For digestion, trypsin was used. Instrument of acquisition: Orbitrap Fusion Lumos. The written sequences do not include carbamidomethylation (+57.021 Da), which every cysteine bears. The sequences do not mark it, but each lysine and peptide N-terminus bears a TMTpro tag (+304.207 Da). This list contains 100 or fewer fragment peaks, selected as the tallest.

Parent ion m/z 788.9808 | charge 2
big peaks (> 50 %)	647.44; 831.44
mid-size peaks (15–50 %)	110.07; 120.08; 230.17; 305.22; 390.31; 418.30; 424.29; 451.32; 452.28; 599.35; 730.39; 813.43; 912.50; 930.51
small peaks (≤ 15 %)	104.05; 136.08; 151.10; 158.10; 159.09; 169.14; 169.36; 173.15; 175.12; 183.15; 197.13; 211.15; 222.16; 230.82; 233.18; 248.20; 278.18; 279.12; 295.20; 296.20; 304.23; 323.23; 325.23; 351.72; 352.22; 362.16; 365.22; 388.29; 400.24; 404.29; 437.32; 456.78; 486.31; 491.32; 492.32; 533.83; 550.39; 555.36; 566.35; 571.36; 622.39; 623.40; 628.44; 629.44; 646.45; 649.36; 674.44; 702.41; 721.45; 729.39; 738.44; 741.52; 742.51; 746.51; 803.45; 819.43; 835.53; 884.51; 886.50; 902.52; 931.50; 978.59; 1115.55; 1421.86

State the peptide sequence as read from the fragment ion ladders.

Precursor neutral mass is 1575.947 Da (m/z 788.9808, charge state 2+).

y series read C-terminus first; origin at water plus a proton (19.018):
y1 451.32: +432.30 = K(+304.21)
y2 550.39: +99.07 = V
y3 647.44: +97.05 = P
y4 746.51: +99.07 = V
y6 978.59: +232.08 = maybe M + T; order not shown
From the end of the y ladder to the whole peptide (MH+): 598.36 = residues not identified by this step

b series, read from the N-terminus, starting from a proton (1.007):
b1 452.28: +451.27 = F with the terminal +304.21
b2 599.35: +147.07 = F
b3 730.39: +131.04 = M
b4 831.44: +101.05 = T
b5 930.51: +99.07 = V
Last b -> MH+ - H2O (whole peptide): 628.43 = residues not identified by this step

It matches FFMTVPVK, which is 1575.934 Da by calculation.

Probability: 0.99
Fragment assignments:
* 104.05 = immonium M
* 120.08 = immonium F
* 169.14 = int. VP-CO
* 197.13 = int. VP
* 279.12 = int. FM
* 305.22 = intact tag
* 424.29 = y5++
* 451.32 = y1
* 452.28 = b1
* 550.39 = y2
* 571.36 = a2
* 599.35 = b2
* 647.44 = y3
* 702.41 = a3
* 730.39 = b3
* 746.51 = y4
* 803.45 = a4
* 813.43 = b4-H2O
* 831.44 = b4
* 912.50 = b5-H2O
* 930.51 = b5
* 978.59 = y6